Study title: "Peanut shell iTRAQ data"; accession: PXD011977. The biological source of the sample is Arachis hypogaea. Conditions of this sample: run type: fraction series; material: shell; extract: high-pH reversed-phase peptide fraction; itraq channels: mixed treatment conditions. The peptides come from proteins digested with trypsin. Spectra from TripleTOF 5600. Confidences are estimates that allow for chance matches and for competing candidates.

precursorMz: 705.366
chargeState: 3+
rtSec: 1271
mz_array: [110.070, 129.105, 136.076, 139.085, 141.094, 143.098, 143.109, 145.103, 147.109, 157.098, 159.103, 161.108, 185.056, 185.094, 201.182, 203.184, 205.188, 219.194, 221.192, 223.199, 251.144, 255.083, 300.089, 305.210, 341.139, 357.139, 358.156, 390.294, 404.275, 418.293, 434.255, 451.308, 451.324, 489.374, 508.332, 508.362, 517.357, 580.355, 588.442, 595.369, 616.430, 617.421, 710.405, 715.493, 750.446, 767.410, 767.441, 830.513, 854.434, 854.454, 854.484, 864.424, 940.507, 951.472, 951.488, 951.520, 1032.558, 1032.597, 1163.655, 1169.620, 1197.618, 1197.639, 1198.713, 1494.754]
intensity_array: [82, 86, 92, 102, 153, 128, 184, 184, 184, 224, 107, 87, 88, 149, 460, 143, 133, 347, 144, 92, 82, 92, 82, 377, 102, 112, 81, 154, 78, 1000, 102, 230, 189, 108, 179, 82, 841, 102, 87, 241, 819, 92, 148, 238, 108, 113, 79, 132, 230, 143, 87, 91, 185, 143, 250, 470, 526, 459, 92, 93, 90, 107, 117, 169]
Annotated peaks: 305.210 [whole tag], 357.139 [internal-PSGD], 390.294 [a1], 418.293 [b1], 451.324 [y1], 489.374 [a2], 508.332 [y2], 517.357 [b2], 588.442 [a3], 595.369 [y3], 616.430 [b3], 710.405 [y4], 715.493 [b4], 767.410 [y5], 830.513 [b5], 854.454 [y6], 951.520 [y7], 1032.597 [b7]
What it could be: {"[iTRAQ8plex]-IVVVDSDMPSGDSGK[iTRAQ8plex]": 0.99}
Formula: C76[13C]14H152N22[15N]2O31S | Backbone bonds with an ion: 13 of 14 | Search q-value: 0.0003 | Order taken from the database: S6-D7